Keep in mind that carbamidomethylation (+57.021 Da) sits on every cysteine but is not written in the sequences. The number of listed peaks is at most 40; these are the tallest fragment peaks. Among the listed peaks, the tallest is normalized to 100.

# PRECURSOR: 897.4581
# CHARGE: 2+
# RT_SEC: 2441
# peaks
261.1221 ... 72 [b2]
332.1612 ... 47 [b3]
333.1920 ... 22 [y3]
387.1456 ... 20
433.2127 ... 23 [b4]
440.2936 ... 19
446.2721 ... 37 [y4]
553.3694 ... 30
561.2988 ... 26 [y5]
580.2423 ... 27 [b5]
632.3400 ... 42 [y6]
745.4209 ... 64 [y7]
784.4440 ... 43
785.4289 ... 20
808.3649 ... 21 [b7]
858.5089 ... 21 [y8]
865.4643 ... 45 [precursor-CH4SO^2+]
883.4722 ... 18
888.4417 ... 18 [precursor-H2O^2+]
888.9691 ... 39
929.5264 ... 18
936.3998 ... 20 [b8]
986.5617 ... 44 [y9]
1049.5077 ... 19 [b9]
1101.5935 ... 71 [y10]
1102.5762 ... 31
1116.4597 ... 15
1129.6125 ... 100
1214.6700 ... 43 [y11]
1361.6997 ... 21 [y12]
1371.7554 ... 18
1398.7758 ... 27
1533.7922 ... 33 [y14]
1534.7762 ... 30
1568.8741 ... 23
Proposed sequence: PYATM[Oxidation]LDQIIADLSAR
Estimated probability: 0.99
Also possible: none
PTMs: oxidation on M5
Share of listed intensity explained: 61%
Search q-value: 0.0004
Source protein: ATP synthase gamma chain (atpG, Q1CX34)
Protein positions: 44-59
Order not fixed by the main ion series: P1-Y2, S14-R16

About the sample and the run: Source species: Myxococcus xanthus. Experimental condition: material: cells; treatment: biotin 100 µM and cephalexin 35 µg/ml; time: 4 h; medium: 1% CTT liquid medium; extract: streptavidin enrichment of biotinylated proteins, on-bead tryptic digest. Proteins were proteolysed with trypsin. Recorded with HCD fragmentation (instrument: Orbitrap Exploris 480).